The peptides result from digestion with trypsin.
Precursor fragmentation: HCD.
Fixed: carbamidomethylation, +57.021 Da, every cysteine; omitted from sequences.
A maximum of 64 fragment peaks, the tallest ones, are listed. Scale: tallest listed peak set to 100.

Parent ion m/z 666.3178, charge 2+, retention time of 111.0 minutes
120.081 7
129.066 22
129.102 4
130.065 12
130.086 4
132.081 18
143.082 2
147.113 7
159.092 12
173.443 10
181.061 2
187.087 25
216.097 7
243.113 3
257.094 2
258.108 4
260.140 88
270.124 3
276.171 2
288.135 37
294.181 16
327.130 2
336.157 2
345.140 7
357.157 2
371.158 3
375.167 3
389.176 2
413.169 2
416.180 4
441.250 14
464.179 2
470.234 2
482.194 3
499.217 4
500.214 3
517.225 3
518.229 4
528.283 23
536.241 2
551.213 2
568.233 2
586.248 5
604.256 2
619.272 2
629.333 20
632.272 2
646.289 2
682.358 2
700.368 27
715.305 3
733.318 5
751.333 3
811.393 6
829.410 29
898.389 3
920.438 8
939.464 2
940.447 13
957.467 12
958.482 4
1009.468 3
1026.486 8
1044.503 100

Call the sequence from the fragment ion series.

From precursor m/z 666.3178 and charge 2+, the neutral mass comes to 1330.621 Da.

The y-ion series, read from the C-terminus, with a start of 19.018 (water plus a proton):
y1 147.113: +128.095 = K
y2 294.181: +147.068 = F
y3 441.250: +147.069 = F
y4 528.283: +87.033 = S
y5 629.333: +101.050 = T
y6 700.368: +71.035 = A
y7 829.410: +129.042 = E
y8 957.467: +128.057 = Q
y9 1044.503: +87.036 = S
How far from the last y ion to MH+? 287.13 = a gap, perhaps M + R, or T + W

With a proton (1.007) as the starting point, the b ladder from the N-terminus reads:
b2 288.135: +287.128 = a gap, perhaps M + R, or T + W
b3 375.167: +87.032 = S
b5 632.272: +257.105 = a gap, perhaps A + W, or E + Q

That gives [287.128 Da]SQEATSFFK; these steps do not settle the rest.

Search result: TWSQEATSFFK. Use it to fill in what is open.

- TW: calculated 287.127, observed 287.128
The peptide's calculated mass is 1330.619 Da.

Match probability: 0.99
Fragment ions: y9 at 1044.503; a2 at 260.140; b2 at 288.135; y7 at 829.410; y6 at 700.368; y4 at 528.283; y5 at 629.333; y2 at 294.181; y3 at 441.250; y8-NH3 at 940.447; y8 at 957.467; immonium W at 159.092; y9-H2O at 1026.486; SQ internal at 216.097; SQE internal at 345.140; immonium F at 120.081; y1 at 147.113; y7-H2O at 811.393; QE internal at 258.108; SQEA internal at 416.180; y1-NH3 at 130.086; y1-H2O at 129.102; b3 at 375.167; b2-H2O at 270.124; b5 at 632.272; y8-H2O at 939.464; SQE-H2O internal at 327.130; y2-H2O at 276.171; y6-H2O at 682.358; b3-H2O at 357.157; TSF internal at 336.157; y8-H2O^2 at 470.234